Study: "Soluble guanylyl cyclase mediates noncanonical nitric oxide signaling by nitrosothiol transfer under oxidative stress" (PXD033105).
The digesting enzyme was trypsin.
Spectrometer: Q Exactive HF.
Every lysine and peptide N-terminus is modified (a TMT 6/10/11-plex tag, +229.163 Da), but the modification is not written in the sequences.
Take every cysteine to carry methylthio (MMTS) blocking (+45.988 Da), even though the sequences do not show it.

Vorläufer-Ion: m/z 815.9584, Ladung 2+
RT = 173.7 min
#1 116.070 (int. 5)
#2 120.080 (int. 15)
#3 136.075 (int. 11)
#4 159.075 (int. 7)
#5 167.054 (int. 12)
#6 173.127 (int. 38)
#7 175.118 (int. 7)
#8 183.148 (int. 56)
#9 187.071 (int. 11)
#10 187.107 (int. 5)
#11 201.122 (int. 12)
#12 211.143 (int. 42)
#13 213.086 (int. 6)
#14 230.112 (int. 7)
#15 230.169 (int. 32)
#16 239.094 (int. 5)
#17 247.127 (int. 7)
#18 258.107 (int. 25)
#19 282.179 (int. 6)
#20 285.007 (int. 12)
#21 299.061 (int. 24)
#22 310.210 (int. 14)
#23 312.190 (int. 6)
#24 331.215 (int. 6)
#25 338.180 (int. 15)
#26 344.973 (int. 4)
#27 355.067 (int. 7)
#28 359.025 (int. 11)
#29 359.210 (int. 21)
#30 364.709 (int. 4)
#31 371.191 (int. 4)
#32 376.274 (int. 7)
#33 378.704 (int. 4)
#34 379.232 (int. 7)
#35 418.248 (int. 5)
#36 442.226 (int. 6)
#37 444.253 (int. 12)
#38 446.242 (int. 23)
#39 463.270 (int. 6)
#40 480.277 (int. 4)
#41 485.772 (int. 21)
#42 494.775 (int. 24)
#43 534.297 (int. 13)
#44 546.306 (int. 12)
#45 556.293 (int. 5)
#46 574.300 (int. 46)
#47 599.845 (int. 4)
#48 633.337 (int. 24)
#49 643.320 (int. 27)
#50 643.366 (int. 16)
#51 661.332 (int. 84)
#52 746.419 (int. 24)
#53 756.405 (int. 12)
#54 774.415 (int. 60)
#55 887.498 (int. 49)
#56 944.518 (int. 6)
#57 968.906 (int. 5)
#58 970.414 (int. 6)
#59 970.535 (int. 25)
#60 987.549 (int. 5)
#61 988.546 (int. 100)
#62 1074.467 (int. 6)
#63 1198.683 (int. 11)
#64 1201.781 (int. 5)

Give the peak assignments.
173.127: int SI-CO, 183.148: int PL-CO, 187.107: int VS, 201.122: int SI, 211.143: int PL, 230.169: whole tag, 247.127: y2, 310.210: int PLV, 312.190: int LTP, 331.215: a1, 359.210: b1, 418.248: a2, 446.242: b2, 546.306: y5, 556.293: b3-H2O, 574.300: b3, 633.337: a4, 643.320: b4-H2O, 643.366: y6, 661.332: b4, 746.419: a5, 756.405: b5-H2O, 774.415: b5, 887.498: b6, 970.535: b7-H2O, 988.546: b7, 1198.683: b9

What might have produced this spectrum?
ESQSILTPLVSLD, 0.99